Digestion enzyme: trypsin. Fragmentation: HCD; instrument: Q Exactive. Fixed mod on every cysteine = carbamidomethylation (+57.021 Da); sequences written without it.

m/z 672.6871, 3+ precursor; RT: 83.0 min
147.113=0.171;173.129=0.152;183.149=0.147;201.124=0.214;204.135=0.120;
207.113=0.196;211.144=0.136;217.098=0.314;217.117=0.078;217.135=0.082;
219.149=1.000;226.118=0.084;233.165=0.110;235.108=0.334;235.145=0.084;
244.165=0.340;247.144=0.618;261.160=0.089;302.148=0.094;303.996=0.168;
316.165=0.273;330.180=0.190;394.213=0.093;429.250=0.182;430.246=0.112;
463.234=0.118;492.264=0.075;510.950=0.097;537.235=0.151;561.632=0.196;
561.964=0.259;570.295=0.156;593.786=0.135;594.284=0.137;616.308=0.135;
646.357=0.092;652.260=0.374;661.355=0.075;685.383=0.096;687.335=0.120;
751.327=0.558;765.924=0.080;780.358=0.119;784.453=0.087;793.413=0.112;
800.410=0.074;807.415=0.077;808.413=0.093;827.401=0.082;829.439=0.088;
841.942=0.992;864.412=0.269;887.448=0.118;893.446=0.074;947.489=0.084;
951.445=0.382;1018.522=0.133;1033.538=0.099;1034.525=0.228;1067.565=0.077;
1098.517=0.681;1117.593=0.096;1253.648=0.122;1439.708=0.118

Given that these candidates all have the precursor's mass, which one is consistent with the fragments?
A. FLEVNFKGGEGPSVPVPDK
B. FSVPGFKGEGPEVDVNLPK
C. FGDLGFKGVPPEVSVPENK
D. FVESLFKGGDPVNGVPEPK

B (FSVPGFKGEGPEVDVNLPK). The matched b and y ions number 3 for A, 9 for B, 3 for C and 3 for D.

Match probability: 99%
Ions assigned: y16^2 at 841.942, y2 at 244.165, b2 at 235.108, b2-H2O at 217.098, b3-H2O at 316.165, y16^3+i at 561.964, y16^3 at 561.632, a2 at 207.113, y1 at 147.113, internal PGFKGE at 616.308, y12 at 1253.648, internal PGFK at 430.246, y15^2 at 793.413, y6 at 685.383, internal PGF at 302.148, y7 at 784.453, y10 at 1067.565
Likely interfering peptide: EVVADSVWVDVK (2+), giving y5 at 646.357, y8 at 947.489, y9 at 1018.522, y10 at 1117.593